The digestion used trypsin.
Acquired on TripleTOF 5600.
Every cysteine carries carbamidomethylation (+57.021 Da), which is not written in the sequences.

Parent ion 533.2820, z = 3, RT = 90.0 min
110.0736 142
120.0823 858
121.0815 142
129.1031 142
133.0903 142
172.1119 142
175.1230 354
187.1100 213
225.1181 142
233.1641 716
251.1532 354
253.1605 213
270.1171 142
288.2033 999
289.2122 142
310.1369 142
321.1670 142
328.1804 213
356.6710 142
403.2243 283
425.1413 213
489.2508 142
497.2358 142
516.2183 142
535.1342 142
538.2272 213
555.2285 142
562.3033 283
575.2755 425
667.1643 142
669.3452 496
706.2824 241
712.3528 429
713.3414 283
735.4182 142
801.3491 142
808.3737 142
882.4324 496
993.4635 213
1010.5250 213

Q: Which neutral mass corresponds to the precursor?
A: Evaluating 3 × (m/z − 1.00728) gives 1596.824 Da.

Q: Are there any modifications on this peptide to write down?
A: No, nothing to report.

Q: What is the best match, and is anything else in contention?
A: FLDVLQGLHGDDLR
Reliability: 0.99

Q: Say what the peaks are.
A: 288.2033 [y2], 403.2243 [y3], 575.2755 [y5], 356.6710 [y6(2+)], 882.4324 [y8], 562.3033 [y10(2+)], 669.3452 [y12(2+)], 712.3528 [b13(2+)], 993.4635 [y9-NH3], 497.2358 [y9-NH3(2+)], 233.1641 [a2], 425.1413 [int HGDD], 110.0736 [imm. H], 120.0823 [imm. F]

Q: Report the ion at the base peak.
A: The ion at m/z 288.2033 is y2, corresponding to the last 2 residues (LR), charge 1+.

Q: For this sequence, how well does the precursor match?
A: Theory gives m/z 533.2826; the error is then -1.1 ppm.

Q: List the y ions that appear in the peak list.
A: y2, y3, y5, y6, y8, y10 and y12.